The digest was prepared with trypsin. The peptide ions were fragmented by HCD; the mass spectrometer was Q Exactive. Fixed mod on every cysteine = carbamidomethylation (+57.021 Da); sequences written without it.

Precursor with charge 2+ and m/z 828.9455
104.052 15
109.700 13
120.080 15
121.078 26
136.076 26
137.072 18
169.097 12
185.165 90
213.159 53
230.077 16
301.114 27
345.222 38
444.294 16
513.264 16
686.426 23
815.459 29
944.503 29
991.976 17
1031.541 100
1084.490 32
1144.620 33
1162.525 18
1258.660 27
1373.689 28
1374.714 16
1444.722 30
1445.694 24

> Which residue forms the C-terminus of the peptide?
Residue: arginine (R).

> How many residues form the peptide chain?
Its length is 15 residues.

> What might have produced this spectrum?
  VIADNLSEEEIVGLR, very high

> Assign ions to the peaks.
ion	m/z
y9	1031.541
a2	185.165
b2	213.159
y3	345.222
y10	1144.620
y13	1444.722
y7	815.459
y8	944.503
y12	1373.689
y11	1258.660
ADN internal	301.114
y6	686.426
DN internal	230.077
y4	444.294
b5	513.264

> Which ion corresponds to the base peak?
Identity of m/z 1031.541: y9 - the last 9 residues (SEEEIVGLR), charge 1+.

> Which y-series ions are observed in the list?
y3, y4, y6, y7, y8, y9, y10, y11, y12 and y13.

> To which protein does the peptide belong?
non-specific serine/threonine protein kinase (LOC112285859, A0A2K1K5L6), residues 370 to 384.

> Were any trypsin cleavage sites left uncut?
Zero.